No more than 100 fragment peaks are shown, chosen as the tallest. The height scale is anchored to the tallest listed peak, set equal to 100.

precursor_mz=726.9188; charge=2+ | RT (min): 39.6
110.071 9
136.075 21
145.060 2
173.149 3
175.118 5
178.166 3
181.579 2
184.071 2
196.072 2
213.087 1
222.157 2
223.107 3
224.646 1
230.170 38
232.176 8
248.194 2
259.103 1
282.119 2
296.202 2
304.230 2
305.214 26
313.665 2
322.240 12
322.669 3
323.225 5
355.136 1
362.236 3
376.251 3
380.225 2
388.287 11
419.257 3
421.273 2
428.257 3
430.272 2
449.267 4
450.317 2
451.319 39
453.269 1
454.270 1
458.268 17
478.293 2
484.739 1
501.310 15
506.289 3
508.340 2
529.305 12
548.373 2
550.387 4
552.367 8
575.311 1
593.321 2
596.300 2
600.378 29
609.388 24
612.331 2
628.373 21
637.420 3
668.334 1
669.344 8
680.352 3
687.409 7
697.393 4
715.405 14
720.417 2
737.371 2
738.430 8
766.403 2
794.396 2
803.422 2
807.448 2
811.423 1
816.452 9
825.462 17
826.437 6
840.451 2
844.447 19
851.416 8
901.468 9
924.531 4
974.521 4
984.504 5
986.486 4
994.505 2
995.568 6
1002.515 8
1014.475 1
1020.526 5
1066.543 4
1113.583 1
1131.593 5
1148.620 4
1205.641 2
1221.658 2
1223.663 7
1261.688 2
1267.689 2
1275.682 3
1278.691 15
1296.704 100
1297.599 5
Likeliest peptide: [TMTpro]-H[Oxidation]AVSEGTK[TMTpro]
Confidence in the match: 90%
Could also be: none
Theoretical neutral mass: 1451.8229 Da; Error: +0.1 ppm; Explained intensity: 46%; Bonds covered: 7 of 7; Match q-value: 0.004; Stretches of unproven order: none
Ions assigned: 110.071 [immonium H] | 305.214 [cleaved tag] | 430.272 [a1] | 451.319 [y1] | 458.268 [b1] | 501.310 [a2] | 529.305 [b2] | 552.367 [y2] | 600.378 [a3] | 609.388 [y3] | 628.373 [b3] | 687.409 [a4] | 697.393 [b4-H2O] | 715.405 [b4] | 720.417 [y4-H2O] | 738.430 [y4] | 807.448 [y5-H2O] | 816.452 [a5] | 825.462 [y5] | 826.437 [b5-H2O] | 844.447 [b5] | 901.468 [b6] | 924.531 [y6] | 974.521 [a7] | 984.504 [b7-H2O] | 995.568 [y7] | 1002.515 [b7]

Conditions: The sample comes from Mus musculus. Experimental condition: material: chondrocytes; extract: total protein (unenriched); fraction: 02. The proteins were cleaved with trypsin. Mass spectrometer used: Orbitrap Fusion Lumos.